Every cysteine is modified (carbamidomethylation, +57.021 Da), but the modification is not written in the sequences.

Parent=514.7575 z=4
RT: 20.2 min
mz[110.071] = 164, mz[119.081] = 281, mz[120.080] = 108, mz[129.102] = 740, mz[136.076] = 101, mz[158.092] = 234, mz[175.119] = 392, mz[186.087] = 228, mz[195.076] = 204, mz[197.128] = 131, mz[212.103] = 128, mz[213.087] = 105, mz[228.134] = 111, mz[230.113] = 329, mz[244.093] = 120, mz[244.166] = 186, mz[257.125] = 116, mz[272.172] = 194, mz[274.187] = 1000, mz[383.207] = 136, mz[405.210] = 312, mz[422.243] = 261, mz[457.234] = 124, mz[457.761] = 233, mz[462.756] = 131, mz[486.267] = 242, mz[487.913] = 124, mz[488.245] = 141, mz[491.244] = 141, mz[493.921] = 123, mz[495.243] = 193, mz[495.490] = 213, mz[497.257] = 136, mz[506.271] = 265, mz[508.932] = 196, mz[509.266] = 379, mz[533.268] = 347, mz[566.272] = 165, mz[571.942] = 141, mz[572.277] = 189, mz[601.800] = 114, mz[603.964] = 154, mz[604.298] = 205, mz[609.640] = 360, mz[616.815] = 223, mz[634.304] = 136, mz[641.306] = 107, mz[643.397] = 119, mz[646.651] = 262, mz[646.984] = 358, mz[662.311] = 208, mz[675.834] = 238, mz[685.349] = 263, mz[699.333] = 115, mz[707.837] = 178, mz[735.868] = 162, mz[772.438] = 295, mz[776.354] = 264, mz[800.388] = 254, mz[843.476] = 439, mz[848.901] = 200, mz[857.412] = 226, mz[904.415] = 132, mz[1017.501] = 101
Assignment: TQLNETHSKLQNEQTER - high
Molecular formula: C83H138N28O33
Calculated monoisotopic mass: 2054.9981 Da
Error: +1.4 ppm
Explained intensity: 34%
Cleavages seen: 13 of 16
Stretches of unproven order: T1-Q2, S8-K9, T15-E16
Peaks accounted for:
imm H: 110.07
y1-NH3: 158.09
y1: 175.12
b2-H2O: 212.10
b2-NH3: 213.09
b2: 230.11
y3: 405.21
b4: 457.23
y4: 533.27
y14³⁺: 571.94
y14³⁺ isotope: 572.28
y15³⁺: 609.64
y10²⁺: 616.82
y5: 662.31
y11²⁺: 685.35
y12²⁺: 735.87
y6: 776.35
y13²⁺: 800.39
y14-NH3²⁺: 848.90
y14²⁺: 857.41
y7: 904.42
y8: 1017.50

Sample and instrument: The biological source of the sample is Mus musculus. Conditions of this sample: material: keratinocytes; genotype: Cre-inducible TurboID-MAP3K1 transgenic. Digestion: trypsin. Which instrument and fragmentation? Orbitrap Eclipse and HCD.